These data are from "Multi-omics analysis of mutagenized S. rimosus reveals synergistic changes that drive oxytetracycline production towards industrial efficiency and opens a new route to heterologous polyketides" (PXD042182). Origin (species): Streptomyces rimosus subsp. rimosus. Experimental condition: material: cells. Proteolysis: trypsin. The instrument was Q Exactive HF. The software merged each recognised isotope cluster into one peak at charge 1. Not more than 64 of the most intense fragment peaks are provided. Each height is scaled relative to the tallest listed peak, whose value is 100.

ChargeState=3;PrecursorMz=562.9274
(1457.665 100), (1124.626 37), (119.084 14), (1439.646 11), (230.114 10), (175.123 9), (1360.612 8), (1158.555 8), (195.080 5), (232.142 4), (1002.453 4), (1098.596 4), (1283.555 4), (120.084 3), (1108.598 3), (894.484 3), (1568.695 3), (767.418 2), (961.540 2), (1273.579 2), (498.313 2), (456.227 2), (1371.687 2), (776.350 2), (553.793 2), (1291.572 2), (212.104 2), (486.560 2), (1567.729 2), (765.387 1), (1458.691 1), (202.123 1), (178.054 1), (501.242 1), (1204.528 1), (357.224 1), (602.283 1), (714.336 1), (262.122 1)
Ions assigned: {"212.104": "b2-18", "230.114": "b2", "486.560": "y14^3", "501.242": "y5", "602.283": "y6", "776.350": "y8", "1002.453": "y10", "1158.555": "y11", "1273.579": "y12", "1360.612": "y13", "1439.646": "y14-18", "1457.665": "y14", "1567.729": "y15-18", "1568.695": "y15-17"}
Match: TQPSDRPESSTGPGDR (confident, 99%)
Calculated monoisotopic mass: 1685.7605 Da | Mass error: -0.1 ppm | Explained intensity: 58% | Bond coverage: 8 of 15 | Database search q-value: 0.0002 | Species: Streptomyces rimosus | Order not fixed by the main ion series: T1-Q2, P7-E8, G12-R16